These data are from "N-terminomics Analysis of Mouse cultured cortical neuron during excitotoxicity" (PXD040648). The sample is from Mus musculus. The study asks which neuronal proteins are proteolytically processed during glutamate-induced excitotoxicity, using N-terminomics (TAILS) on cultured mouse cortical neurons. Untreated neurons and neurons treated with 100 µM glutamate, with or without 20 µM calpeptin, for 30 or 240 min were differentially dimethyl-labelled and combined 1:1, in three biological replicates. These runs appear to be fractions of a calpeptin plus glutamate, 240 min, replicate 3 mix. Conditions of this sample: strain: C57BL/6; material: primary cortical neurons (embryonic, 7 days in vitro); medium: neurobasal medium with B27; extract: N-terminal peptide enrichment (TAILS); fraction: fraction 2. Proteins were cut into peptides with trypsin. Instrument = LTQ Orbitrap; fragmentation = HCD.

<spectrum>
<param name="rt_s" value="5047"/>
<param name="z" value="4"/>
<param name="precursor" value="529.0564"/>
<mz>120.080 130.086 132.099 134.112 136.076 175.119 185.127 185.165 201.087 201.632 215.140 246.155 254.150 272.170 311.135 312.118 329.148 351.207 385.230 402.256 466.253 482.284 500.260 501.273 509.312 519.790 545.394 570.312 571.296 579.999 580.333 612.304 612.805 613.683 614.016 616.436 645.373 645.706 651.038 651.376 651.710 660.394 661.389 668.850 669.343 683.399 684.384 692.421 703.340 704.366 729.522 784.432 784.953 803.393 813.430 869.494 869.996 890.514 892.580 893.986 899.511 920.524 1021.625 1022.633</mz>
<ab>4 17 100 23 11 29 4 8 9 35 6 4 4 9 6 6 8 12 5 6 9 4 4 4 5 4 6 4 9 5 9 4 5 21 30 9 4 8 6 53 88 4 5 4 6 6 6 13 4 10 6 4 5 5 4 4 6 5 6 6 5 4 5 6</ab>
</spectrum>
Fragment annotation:
175.119 y(1)+ +R
402.256 y(3)+ +AR
201.632 y(3)++
351.207 y(6)++ +LAD
466.253 y(8)++ +TE
612.304 y(10)++ +YE
668.850 y(11)++ +L
704.366 y(12)++ +A
869.494 y(15)++ +GLK[Dimethyl:2H(4)]
579.999 y(15)+++
613.683 y(16)+++ +T
651.376 y(17)+++ +L
385.230 y(3)-NH3+
500.260 y(4)-NH3+
570.312 y(5)-H2O+
571.296 y(5)-NH3+
683.399 y(6)-H2O+
684.384 y(6)-NH3+
813.430 y(7)-NH3+
134.112 a(1)+
136.076 imm. Y
580.333 y(15)+++ iso1
612.805 y(10)++ iso1
614.016 y(16)+++ iso1
651.710 y(17)+++ iso1
869.996 y(15)++ iso1
Candidate: [Dimethyl:2H(4)]-ELTGLK[Dimethyl:2H(4)]ALYETELADARR, probability 90%
Modifications: a deuterated dimethyl label on the N-terminus and a deuterated dimethyl label on K6; Molecular formula: C93H149[2H]8N25O30; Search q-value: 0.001; Taxon: Mus musculus; Measured neutral mass: 2112.196 Da; Order not fixed by the main ion series: G4-K6, Y9-E10, T11-E12, L13-D15, A16-R17